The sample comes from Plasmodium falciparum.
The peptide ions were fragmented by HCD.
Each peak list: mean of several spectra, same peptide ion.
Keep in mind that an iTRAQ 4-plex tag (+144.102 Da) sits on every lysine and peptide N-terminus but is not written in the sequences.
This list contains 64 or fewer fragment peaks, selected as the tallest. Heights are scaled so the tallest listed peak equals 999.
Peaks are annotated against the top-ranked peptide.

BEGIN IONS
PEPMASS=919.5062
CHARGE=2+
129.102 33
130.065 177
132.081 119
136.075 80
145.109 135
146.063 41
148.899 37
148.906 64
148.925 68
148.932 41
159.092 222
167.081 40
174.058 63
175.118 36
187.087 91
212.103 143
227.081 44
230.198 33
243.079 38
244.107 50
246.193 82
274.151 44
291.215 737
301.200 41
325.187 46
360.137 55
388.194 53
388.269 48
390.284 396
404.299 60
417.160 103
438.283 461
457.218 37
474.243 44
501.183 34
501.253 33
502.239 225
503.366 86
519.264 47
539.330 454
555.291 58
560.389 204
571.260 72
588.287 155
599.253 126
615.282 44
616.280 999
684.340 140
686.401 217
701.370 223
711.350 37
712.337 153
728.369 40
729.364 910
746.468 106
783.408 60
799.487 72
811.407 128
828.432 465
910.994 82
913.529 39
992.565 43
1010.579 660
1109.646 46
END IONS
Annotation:
m/z 291.215: y1 +K
m/z 438.283: y2 +F
m/z 539.330: y3 +T
m/z 686.401: y4 +F
m/z 799.487: y5 +L
m/z 913.529: y6 +N
m/z 1010.579: y7 +P
m/z 1109.646: y8 +V
m/z 274.151: b1 +E
m/z 388.194: b2 +N
m/z 502.239: b3 +N
m/z 616.280: b4 +N
m/z 729.364: b5 +L
m/z 828.432: b6 +V
m/z 992.565: y7-H2O
m/z 599.253: b4-NH3
m/z 711.350: b5-H2O
m/z 712.337: b5-NH3
m/z 811.407: b6-NH3
m/z 474.243: a3
m/z 588.287: a4
m/z 701.370: a5
m/z 910.994: parent-NH3++
m/z 212.103: PN internal
m/z 325.187: PNL internal
m/z 145.109: intact tag
Peptide: ENNNLVPNLFTFK - 99%
Chemical formula: C79[13C]6H132N20[15N]2O23
Calculated monoisotopic mass: 1836.9978 Da
Share of listed intensity explained: 69%
Cleavages seen: 12 of 12
Residues the ladder does not order: none